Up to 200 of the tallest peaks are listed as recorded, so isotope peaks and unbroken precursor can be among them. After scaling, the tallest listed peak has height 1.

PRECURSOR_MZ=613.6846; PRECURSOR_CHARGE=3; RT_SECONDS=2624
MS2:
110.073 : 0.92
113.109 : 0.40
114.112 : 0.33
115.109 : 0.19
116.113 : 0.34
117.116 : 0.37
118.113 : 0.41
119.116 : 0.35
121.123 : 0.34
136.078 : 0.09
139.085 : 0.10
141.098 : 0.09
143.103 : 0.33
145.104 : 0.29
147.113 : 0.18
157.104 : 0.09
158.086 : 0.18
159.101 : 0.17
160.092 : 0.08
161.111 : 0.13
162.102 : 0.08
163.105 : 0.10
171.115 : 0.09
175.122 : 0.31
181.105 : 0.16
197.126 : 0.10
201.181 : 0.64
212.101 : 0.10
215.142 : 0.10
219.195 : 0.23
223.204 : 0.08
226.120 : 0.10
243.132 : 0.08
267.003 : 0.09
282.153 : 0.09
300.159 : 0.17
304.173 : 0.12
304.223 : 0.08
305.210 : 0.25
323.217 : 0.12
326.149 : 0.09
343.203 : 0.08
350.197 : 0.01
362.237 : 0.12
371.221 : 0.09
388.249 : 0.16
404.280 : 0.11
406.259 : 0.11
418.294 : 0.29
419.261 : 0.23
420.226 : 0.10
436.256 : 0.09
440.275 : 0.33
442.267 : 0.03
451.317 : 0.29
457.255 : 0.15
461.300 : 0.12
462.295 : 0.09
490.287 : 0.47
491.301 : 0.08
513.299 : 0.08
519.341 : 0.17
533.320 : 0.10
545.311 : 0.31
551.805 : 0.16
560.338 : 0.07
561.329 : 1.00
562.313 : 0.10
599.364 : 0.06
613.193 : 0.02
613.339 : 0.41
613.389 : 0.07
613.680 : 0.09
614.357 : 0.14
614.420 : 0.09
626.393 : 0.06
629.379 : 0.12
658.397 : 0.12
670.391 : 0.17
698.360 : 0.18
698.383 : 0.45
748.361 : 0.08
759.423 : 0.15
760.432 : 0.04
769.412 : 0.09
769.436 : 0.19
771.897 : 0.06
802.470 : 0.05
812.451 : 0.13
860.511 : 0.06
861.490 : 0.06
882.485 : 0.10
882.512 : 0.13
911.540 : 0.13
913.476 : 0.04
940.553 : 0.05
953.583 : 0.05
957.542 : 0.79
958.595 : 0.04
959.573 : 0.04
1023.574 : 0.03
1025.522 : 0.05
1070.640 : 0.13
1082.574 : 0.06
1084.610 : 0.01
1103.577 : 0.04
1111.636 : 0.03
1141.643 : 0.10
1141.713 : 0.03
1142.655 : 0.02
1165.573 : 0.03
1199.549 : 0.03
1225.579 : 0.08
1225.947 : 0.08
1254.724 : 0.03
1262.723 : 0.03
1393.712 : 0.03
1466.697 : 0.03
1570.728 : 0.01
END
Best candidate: [+304.2054]-NAAHALPTTLGALER
Conf.: high
PTMs: an iTRAQ 8-plex tag on the N-terminus
Molecular formula: C73[13C]7H135N24[15N]O24
Monoisotopic mass: 1838.0317 Da
Error: +0.1 ppm
Matched intensity: 44%
Bond coverage: 10 of 14
Species: Homo sapiens
Neutral mass: 1838.032 Da
Explained peaks:
110.073,Imm-H
113.109,tag reporter
114.112,tag reporter
115.109,tag reporter
116.113,tag reporter
117.116,tag reporter
118.113,tag reporter
119.116,tag reporter
175.122,y1+
300.159,internal PTT
371.221,y7-H2O++
419.261,b1+
462.295,a2+
490.287,b2+
545.311,y5+
561.329,b3+
658.397,y6+
698.383,b4+
759.423,y7+
760.432,y7+ isotope
769.436,b5+
882.512,b6+
957.542,y9+
1070.640,y10+
1141.643,y11+
1142.655,y11+ isotope

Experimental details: The origin of the sample is Homo sapiens. Recorded for this sample: strain: Calu-3; material: cells. The proteins were cleaved with trypsin. The experiment used TripleTOF 5600 as its mass spectrometer.